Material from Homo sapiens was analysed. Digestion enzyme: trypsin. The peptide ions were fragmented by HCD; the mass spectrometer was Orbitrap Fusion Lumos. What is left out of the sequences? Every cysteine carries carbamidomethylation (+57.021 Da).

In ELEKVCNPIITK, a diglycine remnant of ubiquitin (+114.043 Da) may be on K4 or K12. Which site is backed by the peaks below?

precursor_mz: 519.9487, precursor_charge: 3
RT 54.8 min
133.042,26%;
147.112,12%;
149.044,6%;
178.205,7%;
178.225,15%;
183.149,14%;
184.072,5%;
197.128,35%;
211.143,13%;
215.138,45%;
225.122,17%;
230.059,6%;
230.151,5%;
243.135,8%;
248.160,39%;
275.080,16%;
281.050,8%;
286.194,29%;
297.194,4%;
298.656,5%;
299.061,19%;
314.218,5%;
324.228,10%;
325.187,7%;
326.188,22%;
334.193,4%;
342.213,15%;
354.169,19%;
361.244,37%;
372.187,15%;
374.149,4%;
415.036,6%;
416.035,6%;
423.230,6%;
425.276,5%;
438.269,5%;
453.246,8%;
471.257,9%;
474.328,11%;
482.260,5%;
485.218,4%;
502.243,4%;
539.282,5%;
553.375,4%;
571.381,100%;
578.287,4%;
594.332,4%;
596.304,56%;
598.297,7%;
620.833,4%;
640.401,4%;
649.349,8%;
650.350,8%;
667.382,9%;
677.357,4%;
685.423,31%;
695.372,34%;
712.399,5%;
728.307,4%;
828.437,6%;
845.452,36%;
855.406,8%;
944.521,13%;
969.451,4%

There is a fit between y2+ at 248.160, y3+ at 361.244 and y5+ at 571.381 and K4, and none between y2+ at 248.160, y3+ at 361.244 and y5+ at 571.381 and K12. It sits on K4: ELEK(+114.04)VCNPIITK.

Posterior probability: 99%
Peak labels: 133.042 imm C(cam), 147.112 y1+, 183.149 int PI-CO, 211.143 int PI, 215.138 a2+, 225.122 b2-H2O+, 230.151 y2-H2O+, 243.135 b2+, 248.160 y2+, 275.080 int CN, 286.194 y5++, 298.656 b4-H2O++, 314.218 int K(+114.04)V-CO, 324.228 int PII, 325.187 int NPI, 342.213 int K(+114.04)V, 354.169 b3-H2O+, 361.244 y3+, 372.187 int EK(+114.04), 374.149 int VCN, 423.230 y7++, 425.276 int PIIT, 438.269 int NPII, 453.246 int EK(+114.04)V-H2O, 471.257 int EK(+114.04)V, 474.328 y4+, 485.218 int CNPI, 502.243 int K(+114.04)VC, 553.375 y5-H2O+, 571.381 y5+, 596.304 b4-H2O+, 649.349 y10-H2O++, 685.423 y6+, 695.372 b5-H2O+, 845.452 y7+, 855.406 b6-H2O+, 944.521 y8+, 969.451 b7-H2O+